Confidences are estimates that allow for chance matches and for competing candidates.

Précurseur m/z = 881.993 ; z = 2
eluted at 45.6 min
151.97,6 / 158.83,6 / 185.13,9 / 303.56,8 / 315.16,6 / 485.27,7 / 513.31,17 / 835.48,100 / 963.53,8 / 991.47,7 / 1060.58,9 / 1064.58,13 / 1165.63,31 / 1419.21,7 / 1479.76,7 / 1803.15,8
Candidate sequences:
1. IAVSNITTQPPQPGAIR: very likely, 90%
Formula: C77H131N23O24
Calculated mass: 1761.9737 Da
Bonds covered: 7 of 16
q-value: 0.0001
Precursor neutral mass: 1761.971 Da
Order not shown by the fragments: I1-A2, V3-N5, P10-Q12, P13-R17
Marked peaks: 185.13 b2, 315.16 SNI internal, 485.27 b5, 513.31 y5, 835.48 y8, 963.53 y9, 1064.58 y10, 1165.63 y11

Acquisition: In terms of species, the sample is from Bos taurus. Experimental condition: strain: German Holstein; material: kidney cortex and medulla; medium: total mixed ration, 15% crude protein. Proteolysis was carried out with trypsin. Data were collected on Q Exactive HF.